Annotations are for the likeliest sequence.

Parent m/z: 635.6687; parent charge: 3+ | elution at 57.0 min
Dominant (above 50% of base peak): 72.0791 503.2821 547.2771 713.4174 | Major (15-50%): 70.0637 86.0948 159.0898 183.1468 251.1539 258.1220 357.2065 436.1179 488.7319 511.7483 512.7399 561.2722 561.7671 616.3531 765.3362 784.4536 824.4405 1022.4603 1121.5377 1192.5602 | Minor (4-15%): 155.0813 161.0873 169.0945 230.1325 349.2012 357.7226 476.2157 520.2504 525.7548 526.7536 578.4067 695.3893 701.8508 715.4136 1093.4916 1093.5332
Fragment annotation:
y3	349.2012
y5	503.2821
y7	713.4174
y7 2+	357.2065
y8	784.4536
y16 2+	824.4405
b2	258.1220
b9	1022.4603
b9 2+	511.7483
b10	1121.5377
b10 2+	561.2722
b11	1192.5602
b13 2+	701.8508
a2	230.1325
a10	1093.5332
internal PG	155.0813
P immonium	70.0637
V immonium	72.0791
L/I immonium	86.0948
W immonium	159.0898
Proposed peptide: AWVLHQGDDVAPIPGTTK
Probability: 90%
Share of listed intensity explained: 69%
Protein: Putative aldo-keto reductase 1 (L484_024588, W9RQW4)
Residues: 271-288
Specificity: one end was not made by the enzyme

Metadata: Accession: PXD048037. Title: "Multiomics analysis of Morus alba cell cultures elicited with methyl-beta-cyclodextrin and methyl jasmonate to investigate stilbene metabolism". Origin (species): Morus alba. Sample conditions: material: suspension culture cells; extract: total protein, phenol extraction, tryptic digest; treatment: control (unelicited); time: 24 h. Digest: trypsin. Peptides were fragmented with CID and the spectra were recorded on 6550 iFunnel Q-TOF LC/MS.